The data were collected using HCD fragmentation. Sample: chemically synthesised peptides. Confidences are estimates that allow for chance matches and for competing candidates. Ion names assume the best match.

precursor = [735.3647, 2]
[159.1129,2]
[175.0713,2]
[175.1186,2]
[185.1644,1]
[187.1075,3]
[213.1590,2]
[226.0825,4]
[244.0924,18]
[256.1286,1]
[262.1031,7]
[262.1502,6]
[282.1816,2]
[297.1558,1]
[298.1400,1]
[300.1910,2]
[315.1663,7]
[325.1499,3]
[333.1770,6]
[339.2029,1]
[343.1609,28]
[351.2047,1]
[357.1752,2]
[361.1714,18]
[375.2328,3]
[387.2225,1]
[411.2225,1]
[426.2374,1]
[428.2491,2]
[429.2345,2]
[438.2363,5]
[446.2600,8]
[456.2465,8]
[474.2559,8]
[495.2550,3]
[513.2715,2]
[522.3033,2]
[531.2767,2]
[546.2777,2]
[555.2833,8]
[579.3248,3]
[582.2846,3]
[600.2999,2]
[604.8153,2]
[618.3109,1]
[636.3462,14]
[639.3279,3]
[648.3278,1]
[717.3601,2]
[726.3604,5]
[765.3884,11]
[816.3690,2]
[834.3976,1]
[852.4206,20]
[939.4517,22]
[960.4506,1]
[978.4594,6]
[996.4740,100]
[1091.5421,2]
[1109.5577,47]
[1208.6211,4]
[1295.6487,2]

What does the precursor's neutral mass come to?
Neutral mass: 1468.715 Da; formula: (m/z − 1.00728) × 2.

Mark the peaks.
175.12 [y1 +R], 262.15 [y2 +S], 375.23 [y3 +L], 522.30 [y4 +F], 579.32 [y5 +G], 636.35 [y6 +G], 765.39 [y7 +E], 852.42 [y8 +S], 939.45 [y9 +S], 996.47 [y10 +G], 1109.56 [y11 +L], 555.28 [y11^2], 1208.62 [y12 +V], 604.82 [y12^2], 1295.65 [y13 +S], 648.33 [y13^2], 175.07 [b2 +SS], 262.10 [b3 +S], 361.17 [b4 +V], 474.26 [b5 +L], 531.28 [b6 +G], 618.31 [b7 +S], 978.46 [y10-H2O], 1091.54 [y11-H2O], 546.28 [y11-H2O^2], 639.33 [y13-H2O^2], 244.09 [b3-H2O], 343.16 [b4-H2O], 456.25 [b5-H2O], 513.27 [b6-H2O], 600.30 [b7-H2O], 816.37 [b9-H2O], 333.18 [a4], 446.26 [a5], 726.36 [p-H2O^2], 159.11 [SV-CO internal], 185.16 [VL-CO internal], 187.11 [SV internal], 213.16 [VL internal], 282.18 [SVL-H2O internal], 300.19 [SVL internal], 387.22 [SSVL internal]

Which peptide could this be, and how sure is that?
SSSVLGSSEGGFLSR, 99%

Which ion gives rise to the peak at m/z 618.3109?
m/z 618.3109: b7, the first 7 residues (SSSVLGS), charge 1+.

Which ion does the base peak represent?
m/z 996.4740 is due to y10, that is, the last 10 residues (GSSEGGFLSR), charge 1+.

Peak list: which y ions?
y1, y2, y3, y4, y5, y6, y7, y8, y9, y10, y11, y12 and y13.

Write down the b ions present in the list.
b2, b3, b4, b5, b6 and b7.